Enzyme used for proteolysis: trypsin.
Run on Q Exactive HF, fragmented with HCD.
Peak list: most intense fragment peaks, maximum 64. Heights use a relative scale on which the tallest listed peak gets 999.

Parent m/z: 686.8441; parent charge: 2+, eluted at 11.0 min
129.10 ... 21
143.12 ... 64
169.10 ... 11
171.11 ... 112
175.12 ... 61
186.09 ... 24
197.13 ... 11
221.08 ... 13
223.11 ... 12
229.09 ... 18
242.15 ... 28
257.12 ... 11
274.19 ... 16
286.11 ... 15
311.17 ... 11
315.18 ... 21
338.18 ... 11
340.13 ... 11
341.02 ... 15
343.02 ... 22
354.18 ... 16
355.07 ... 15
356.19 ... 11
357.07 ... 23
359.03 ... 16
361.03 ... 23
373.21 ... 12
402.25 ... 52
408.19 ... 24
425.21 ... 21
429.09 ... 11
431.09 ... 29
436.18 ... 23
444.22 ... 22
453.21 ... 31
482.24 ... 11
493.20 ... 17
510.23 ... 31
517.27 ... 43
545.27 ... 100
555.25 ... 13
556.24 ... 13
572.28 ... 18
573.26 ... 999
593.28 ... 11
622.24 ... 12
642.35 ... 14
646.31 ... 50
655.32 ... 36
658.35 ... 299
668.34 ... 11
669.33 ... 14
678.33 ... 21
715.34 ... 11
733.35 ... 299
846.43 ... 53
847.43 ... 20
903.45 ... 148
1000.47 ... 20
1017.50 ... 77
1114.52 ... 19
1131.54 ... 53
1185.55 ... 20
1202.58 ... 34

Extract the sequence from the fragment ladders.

The neutral mass of the precursor (m/z 686.8441, 2+) is 1371.674 Da.

Beginning at water plus a proton (19.018), read the y ions from the C-terminus:
y1 175.12: +156.10 = R
y2 274.19: +99.07 = V
y3 402.25: +128.06 = Q
y4 517.27: +115.02 = D
y5 646.31: +129.04 = E
y6 733.35: +87.04 = S
y7 846.43: +113.08 = L/I
y8 903.45: +57.02 = G
y9 1017.50: +114.05 = N
y10 1131.54: +114.04 = N
y11 1202.58: +71.04 = A
From the last y ion to the whole peptide (MH+): 170.10 = a gap (could be A + V, or G + L/I, in either order)

Reading the b ions from the N-terminus, with a proton (1.007) as the start:
b2 171.11: +170.10 = a gap (could be A + V, or G + L/I, in either order)
b3 242.15: +71.04 = A
b4 356.19: +114.04 = N

Sequence with mass gaps: <gap 170.10>ANNGLSEDQVR. Leu and Ile weigh the same, so both are written L.

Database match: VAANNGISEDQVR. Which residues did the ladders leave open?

170.10 Da is VA, whose residues add up to 170.106.
Its calculated mass is 1371.674 Da, and the precursor gives 1371.674.

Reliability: very high
Peaks accounted for:
  143.12 a2
  171.11 b2
  175.12 y1
  242.15 b3
  257.12 internal AAN
  274.19 y2
  286.11 internal NNG
  338.18 b4-H2O
  356.19 b4
  402.25 y3
  453.21 b5-NH3
  510.23 b6-NH3
  517.27 y4
  593.28 y11-NH3^2
  646.31 y5
  678.33 precursor-NH3^2
  715.34 y6-H2O
  733.35 y6
  846.43 y7
  903.45 y8
  1000.47 y9-NH3
  1017.50 y9
  1114.52 y10-NH3
  1131.54 y10
  1185.55 y11-NH3
  1202.58 y11